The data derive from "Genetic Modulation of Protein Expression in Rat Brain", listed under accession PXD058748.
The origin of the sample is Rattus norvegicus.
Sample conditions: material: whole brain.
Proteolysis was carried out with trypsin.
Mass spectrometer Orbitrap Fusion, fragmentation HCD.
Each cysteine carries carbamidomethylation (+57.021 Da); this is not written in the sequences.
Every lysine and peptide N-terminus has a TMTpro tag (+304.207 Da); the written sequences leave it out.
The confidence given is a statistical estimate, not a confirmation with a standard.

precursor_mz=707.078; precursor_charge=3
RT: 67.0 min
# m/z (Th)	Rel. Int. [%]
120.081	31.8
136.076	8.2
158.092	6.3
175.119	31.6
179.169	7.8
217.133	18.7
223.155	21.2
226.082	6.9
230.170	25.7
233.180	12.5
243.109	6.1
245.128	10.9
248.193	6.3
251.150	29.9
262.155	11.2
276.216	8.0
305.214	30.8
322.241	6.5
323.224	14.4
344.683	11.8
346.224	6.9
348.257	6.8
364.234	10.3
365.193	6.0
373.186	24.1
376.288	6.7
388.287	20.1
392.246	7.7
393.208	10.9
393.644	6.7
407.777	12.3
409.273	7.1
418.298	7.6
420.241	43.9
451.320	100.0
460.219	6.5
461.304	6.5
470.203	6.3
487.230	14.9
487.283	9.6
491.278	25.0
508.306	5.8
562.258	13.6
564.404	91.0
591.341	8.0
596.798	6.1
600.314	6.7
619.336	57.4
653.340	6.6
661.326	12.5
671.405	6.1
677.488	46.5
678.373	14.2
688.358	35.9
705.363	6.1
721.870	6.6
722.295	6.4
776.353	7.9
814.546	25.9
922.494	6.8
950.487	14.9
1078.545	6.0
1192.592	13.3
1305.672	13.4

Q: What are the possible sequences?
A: DAQSPFQNLHLLK
Reliability: 99%

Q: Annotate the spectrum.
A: imm F at 120.081, internal-PF-CO at 217.133, internal-LH-CO at 223.155, internal-QN at 243.109, internal-PF at 245.128, internal-LH at 251.150, cleaved tag at 305.214, internal-LHL at 364.234, internal-NLH at 365.193, internal-PFQ at 373.186, a1 at 392.246, y4²⁺ at 407.777, b1 at 420.241, y1 at 451.320, internal-QSPF at 460.219, internal-PFQN at 487.230, b2 at 491.278, y2 at 564.404, a3 at 591.341, internal-PFQNL at 600.314, b3 at 619.336, y3 at 677.488, b4-H2O at 688.358, b10²⁺ at 721.870, y4 at 814.546, a6 at 922.494, b6 at 950.487, b7 at 1078.545, b8 at 1192.592, b9 at 1305.672

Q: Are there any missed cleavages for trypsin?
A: No, none.

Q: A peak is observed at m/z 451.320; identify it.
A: The peak at m/z 451.320 is assigned to y1, which represents the last residue (K), charge 1+.

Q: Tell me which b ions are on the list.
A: b1, b2, b3, b6, b7, b8, b9 and b10.

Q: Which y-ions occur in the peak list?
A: y1, y2, y3 and y4.